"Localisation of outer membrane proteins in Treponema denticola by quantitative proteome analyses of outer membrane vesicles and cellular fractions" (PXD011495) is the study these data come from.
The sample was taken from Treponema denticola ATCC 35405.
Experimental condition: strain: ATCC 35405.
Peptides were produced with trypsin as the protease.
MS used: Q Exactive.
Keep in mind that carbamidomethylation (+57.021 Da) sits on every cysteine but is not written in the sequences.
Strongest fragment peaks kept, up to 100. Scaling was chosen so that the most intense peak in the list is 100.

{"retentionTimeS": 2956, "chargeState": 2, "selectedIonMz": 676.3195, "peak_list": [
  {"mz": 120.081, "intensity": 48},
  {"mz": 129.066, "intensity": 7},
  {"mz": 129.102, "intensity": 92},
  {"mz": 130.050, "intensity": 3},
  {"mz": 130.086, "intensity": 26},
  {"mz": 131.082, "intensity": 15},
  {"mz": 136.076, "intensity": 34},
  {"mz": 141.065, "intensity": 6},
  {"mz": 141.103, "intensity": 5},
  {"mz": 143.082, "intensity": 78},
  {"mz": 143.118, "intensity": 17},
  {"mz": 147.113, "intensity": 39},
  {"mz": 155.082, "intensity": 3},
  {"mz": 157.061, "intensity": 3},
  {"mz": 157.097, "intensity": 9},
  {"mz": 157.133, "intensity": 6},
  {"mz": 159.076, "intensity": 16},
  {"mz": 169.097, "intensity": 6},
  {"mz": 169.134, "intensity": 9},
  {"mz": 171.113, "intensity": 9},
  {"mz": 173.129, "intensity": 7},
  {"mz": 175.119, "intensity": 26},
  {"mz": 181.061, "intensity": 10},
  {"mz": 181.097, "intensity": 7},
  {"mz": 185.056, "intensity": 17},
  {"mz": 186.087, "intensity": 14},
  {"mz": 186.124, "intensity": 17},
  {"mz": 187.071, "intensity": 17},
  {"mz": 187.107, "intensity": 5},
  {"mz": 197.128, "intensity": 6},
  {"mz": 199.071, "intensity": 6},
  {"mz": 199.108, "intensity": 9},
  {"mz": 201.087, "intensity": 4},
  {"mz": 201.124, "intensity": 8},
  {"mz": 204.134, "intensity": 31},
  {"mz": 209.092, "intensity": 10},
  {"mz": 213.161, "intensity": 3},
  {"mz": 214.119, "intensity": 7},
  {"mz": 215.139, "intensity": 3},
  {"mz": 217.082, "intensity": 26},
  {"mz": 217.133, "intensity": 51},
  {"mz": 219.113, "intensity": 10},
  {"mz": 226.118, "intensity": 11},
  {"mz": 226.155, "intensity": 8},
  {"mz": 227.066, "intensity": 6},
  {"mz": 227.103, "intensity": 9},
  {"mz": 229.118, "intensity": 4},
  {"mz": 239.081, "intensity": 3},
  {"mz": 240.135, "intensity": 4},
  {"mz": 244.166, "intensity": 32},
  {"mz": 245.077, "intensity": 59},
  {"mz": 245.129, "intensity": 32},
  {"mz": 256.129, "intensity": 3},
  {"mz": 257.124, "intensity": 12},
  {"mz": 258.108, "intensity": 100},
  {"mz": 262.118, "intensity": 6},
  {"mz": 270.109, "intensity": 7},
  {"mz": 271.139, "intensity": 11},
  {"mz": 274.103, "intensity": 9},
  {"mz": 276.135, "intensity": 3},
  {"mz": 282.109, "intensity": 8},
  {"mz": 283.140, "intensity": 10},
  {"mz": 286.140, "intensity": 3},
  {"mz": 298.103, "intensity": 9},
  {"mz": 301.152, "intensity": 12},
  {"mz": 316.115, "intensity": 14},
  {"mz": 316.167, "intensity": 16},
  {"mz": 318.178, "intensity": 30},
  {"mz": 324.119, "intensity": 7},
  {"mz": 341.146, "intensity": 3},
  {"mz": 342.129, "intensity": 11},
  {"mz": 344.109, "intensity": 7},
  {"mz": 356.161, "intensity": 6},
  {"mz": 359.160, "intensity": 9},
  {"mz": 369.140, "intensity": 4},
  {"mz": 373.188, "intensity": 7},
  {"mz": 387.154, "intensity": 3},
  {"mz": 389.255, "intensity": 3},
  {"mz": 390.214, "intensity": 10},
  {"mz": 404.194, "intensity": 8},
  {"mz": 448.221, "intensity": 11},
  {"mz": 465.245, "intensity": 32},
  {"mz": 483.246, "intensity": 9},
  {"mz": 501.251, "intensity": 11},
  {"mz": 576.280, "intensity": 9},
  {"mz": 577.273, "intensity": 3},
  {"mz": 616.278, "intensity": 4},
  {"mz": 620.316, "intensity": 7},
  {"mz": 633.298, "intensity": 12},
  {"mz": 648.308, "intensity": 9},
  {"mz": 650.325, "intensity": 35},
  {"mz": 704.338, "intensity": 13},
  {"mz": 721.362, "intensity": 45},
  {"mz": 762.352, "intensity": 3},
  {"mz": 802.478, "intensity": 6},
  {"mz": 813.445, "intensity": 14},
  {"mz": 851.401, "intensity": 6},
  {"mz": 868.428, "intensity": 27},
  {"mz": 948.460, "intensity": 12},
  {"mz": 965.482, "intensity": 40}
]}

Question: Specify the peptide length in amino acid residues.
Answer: 13 residues.

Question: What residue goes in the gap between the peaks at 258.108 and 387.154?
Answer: For a gap of 129.046, the match is glutamate (E), with residue mass 129.043.

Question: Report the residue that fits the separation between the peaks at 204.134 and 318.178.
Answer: Measured gap 114.044 versus residue mass 114.043: a match to asparagine (N).

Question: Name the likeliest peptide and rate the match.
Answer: AADEPFAGQFNGK
Probability: 0.99

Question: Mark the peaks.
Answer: 120.081 -> imm(F) | 129.066 -> internal-AG | 129.102 -> y1-18 | 130.086 -> y1-17 | 143.082 -> b2 | 147.113 -> y1 | 159.076 -> internal-AD-28 | 186.087 -> internal-GQ | 186.124 -> y2-18 | 187.071 -> internal-AD | 187.107 -> y2-17 | 199.108 -> internal-EP-28 | 204.134 -> y2 | 209.092 -> internal-EP-18 | 217.082 -> internal-DE-28 | 217.133 -> internal-PF-28 | 219.113 -> internal-FA | 227.066 -> internal-DE-18 | 227.103 -> internal-EP | 245.077 -> internal-DE | 245.129 -> internal-PF | 257.124 -> internal-AGQ | 258.108 -> b3 | 262.118 -> internal-FN | 276.135 -> internal-QF | 298.103 -> internal-ADE-18 | 301.152 -> y3-17 | 316.115 -> internal-ADE | 316.167 -> internal-PFA | 318.178 -> y3 | 324.119 -> internal-DEP-18 | 342.129 -> internal-DEP | 369.140 -> b4-18 | 373.188 -> internal-PFAG | 387.154 -> b4 | 404.194 -> internal-FAGQ | 448.221 -> y4-17 | 465.245 -> y4 | 483.246 -> y9^2 | 576.280 -> y5-17 | 633.298 -> y6-17 | 650.325 -> y6 | 704.338 -> y7-17 | 721.362 -> y7 | 851.401 -> y8-17 | 868.428 -> y8 | 948.460 -> y9-17 | 965.482 -> y9

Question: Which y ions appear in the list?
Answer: y1, y2, y3, y4, y6, y7, y8 and y9.

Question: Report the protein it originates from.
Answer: Na(+)-translocating NADH-quinone reductase, C subunit (nqrC, Q73PG3), residues 128 to 140.

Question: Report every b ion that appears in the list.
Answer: b2, b3 and b4.